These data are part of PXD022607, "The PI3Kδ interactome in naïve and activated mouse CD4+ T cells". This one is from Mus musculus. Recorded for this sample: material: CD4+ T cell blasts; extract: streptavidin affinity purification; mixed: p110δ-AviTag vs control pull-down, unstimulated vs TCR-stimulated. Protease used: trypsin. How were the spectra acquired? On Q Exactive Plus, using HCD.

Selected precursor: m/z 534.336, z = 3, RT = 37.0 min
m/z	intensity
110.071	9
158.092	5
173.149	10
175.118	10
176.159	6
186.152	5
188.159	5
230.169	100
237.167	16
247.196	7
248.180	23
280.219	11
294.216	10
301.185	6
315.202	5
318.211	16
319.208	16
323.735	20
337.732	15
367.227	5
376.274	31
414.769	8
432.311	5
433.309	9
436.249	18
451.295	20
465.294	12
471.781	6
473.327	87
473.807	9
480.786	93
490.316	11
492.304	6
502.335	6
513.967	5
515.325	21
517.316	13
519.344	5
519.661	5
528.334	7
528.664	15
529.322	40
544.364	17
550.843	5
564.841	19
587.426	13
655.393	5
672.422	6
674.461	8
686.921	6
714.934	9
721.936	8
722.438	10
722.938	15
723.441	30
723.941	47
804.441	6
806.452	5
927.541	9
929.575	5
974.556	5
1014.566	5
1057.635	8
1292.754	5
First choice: (+229.16)-K(+229.16)SPGTQAPK(+229.16)
Confidence: 99%
Modifications: a TMT 6/10/11-plex tag on the N-terminus, a TMT 6/10/11-plex tag on K1 and a TMT 6/10/11-plex tag on K9
Formula: C63[13C]12H128N15[15N]3O19
Matched intensity: 45%
Backbone bonds with an ion: 7 of 8
Source protein: Nucleolar and coiled-body phosphoprotein 1 (Nolc1, E9Q5C9)
Species: Mus musculus
Precursor neutral mass: 1599.986 Da
Ions assigned:
  376.274 y1+
  473.327 y2+
  237.167 y2++
  544.364 y3+
  672.422 y4+
  927.541 y7+
  1014.566 y8+
  587.426 b1+
  294.216 b1++
  674.461 b2+
  337.732 b2++
  414.769 b4++
  929.575 b5+
  465.294 b5++
  1057.635 b6+
  529.322 b6++
  564.841 b7++
  655.393 y4-NH3+
  528.334 parent-H2O+++
  528.664 parent-NH3+++
  230.169 cleaved tag